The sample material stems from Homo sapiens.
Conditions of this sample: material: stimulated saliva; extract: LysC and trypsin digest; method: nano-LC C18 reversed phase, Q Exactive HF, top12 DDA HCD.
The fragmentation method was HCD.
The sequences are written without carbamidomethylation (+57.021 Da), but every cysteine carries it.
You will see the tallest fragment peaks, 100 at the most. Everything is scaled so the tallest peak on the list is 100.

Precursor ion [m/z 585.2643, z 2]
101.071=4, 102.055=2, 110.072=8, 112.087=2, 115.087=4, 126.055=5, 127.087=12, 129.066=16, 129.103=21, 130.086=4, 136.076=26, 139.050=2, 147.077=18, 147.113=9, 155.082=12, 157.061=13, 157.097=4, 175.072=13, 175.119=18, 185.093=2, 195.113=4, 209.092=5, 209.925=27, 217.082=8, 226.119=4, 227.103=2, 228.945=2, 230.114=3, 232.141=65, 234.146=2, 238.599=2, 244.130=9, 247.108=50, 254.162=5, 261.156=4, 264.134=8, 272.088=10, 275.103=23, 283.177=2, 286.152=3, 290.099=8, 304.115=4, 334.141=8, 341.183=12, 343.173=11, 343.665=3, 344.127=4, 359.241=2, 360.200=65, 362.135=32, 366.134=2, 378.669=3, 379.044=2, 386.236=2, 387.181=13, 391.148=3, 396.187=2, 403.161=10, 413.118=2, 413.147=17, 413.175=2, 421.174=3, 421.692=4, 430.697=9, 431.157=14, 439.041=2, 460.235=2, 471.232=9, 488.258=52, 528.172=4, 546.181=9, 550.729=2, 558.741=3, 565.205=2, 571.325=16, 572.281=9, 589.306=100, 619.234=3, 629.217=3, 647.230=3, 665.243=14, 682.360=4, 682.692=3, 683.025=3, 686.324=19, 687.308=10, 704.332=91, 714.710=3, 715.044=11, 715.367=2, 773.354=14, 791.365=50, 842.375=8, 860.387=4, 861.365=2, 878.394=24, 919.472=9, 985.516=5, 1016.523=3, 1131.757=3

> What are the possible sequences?
QYSSN[Deamidated]TQQGR (0.99)

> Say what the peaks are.
a1 at 101.071; immonium R-NH3 at 112.087; immonium Y at 136.076; internal-SS-CO at 147.077; internal-SS-H2O at 157.061; internal-SS at 175.072; y1 at 175.119; internal-N[Deamidated]T at 217.082; internal-TQ at 230.114; y2 at 232.141; a2 at 264.134; internal-SSN[Deamidated]-H2O at 272.088; b2-NH3 at 275.103; y5-H2O^2 at 286.152; internal-SSN[Deamidated] at 290.099; internal-SN[Deamidated]T at 304.115; y3-NH3 at 343.173; y6-H2O^2 at 343.665; y3 at 360.200; b3-NH3 at 362.135; y7-H2O^2 at 387.181; internal-SSN[Deamidated]T at 391.148; y7^2 at 396.187; y8-H2O^2 at 430.697; y4-NH3 at 471.232; y4 at 488.258; y5-NH3 at 572.281; y5 at 589.306; b6-NH3 at 665.243; y6-H2O at 686.324; y6-NH3 at 687.308; y6 at 704.332; y7-H2O at 773.354; y7 at 791.365; y8-H2O at 860.387; y8-NH3 at 861.365; y8 at 878.394

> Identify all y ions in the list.
y1, y2, y3, y4, y5, y6, y7 and y8.

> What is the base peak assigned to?
The peak at m/z 589.306 is y5: the last 5 residues (TQQGR), charge 1+.

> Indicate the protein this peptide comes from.
Alpha-amylase 1A (AMY1A, P0DUB6), residues 16 to 25 (not unique: other genes encoding it, 2).